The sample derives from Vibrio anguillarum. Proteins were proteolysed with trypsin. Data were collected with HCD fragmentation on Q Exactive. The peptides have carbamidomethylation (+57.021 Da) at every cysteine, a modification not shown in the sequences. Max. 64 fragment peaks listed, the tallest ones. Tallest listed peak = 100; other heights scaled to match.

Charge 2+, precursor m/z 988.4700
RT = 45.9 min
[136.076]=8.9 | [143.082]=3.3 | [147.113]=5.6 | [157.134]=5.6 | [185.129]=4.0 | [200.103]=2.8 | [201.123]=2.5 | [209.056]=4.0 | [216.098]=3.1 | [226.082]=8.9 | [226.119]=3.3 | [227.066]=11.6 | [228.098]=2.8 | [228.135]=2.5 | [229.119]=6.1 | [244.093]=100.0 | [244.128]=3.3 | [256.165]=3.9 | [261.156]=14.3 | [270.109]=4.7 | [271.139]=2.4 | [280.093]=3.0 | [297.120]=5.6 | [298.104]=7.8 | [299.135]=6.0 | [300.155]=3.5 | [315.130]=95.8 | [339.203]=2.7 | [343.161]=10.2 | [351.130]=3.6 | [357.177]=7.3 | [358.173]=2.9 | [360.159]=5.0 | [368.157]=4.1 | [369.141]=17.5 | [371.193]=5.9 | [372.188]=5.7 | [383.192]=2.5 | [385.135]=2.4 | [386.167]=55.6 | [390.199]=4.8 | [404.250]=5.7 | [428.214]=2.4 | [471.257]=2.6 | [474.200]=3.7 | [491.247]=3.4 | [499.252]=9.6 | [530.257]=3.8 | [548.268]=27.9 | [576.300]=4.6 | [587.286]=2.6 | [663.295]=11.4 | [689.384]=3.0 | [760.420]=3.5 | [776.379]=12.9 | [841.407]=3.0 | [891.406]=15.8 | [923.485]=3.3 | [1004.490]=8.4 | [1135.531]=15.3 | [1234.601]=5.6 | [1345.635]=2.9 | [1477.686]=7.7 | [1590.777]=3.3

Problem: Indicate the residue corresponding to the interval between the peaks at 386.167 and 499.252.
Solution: Gap 113.085: leucine or isoleucine (L/I), residue mass 113.084.

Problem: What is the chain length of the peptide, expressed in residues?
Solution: Length: 18 residues.

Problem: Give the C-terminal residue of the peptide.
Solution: Lysine, K.

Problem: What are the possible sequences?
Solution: DQAAIDQVMIDLDGTENK
Assignment confidence: very high, 99%
Next best: none

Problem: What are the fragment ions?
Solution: b2 244.093 | b3 315.130 | b4 386.167 | y5 548.268 | b4-NH3 369.141 | y8 891.406 | y10 1135.531 | y2 261.156 | y7 776.379 | b2-NH3 227.066 | y6 663.295 | int. DQV 343.161 | b5 499.252 | b2-H2O 226.082 | y9 1004.490 | b3-NH3 298.104 | y13 1477.686 | int. IDQ 357.177 | int. ID 229.119 | int. AAID 371.193 | y3-H2O 372.188 | b3-H2O 297.120 | y11 1234.601 | int. AI-CO 157.134 | y1 147.113 | int. MID 360.159 | y3 390.199 | b4-H2O 368.157 | int. AI 185.129 | int. AAI 256.165 | y5-H2O 530.257 | int. DQVM 474.200 | int. AID 300.155 | y4 491.247 | y14 1590.777 | int. AA 143.082 | y2-NH3 244.128 | a2 216.098 | b8 841.407 | y12-NH3 1345.635 | a4 358.173 | int. QA 200.103 | a5 471.257 | int. ID-CO 201.123 | int. QV 228.135 | int. AIDQ 428.214 | int. QAA 271.139

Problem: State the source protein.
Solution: Enolase (eno, A0A191W6B1), residues 86 to 103.

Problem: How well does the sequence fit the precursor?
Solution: The theoretical value, m/z 988.4675, yields a relative error of +2.5 ppm.

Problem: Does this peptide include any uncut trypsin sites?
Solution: No.

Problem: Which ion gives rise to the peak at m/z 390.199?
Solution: m/z: 390.199 | Ion: y3 | Description: the last 3 residues (ENK), charge 1+